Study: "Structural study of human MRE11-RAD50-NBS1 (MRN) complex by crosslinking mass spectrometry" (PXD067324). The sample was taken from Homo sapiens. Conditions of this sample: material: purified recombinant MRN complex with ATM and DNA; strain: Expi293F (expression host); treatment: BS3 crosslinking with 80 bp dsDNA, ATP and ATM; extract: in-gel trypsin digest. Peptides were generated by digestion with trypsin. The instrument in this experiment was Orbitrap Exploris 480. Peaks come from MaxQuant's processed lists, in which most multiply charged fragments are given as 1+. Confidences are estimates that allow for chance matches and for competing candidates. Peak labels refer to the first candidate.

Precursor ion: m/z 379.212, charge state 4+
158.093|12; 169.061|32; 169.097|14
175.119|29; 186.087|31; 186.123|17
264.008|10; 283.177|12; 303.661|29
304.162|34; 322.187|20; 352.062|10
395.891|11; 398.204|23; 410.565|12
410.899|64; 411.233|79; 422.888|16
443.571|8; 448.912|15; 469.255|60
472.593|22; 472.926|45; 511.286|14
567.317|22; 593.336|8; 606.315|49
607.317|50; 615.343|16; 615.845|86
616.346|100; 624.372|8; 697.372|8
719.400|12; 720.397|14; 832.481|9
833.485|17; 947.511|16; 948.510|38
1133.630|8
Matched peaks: 175.119 y1; 322.187 y2; 469.255 y3; 606.315 y4; 303.661 y4++; 719.400 y5; 832.481 y6; 947.511 y7; 615.343 y9++; 410.565 y9+++; 158.093 y1-NH3; 398.204 internal-PK(cam)D; 511.286 internal-PK(cam)DI; 624.372 internal-PK(cam)DII
Likeliest peptide: VANPK(cam)DIIHFFR
Probability correct: 0.65
Other candidates: something else (0.35)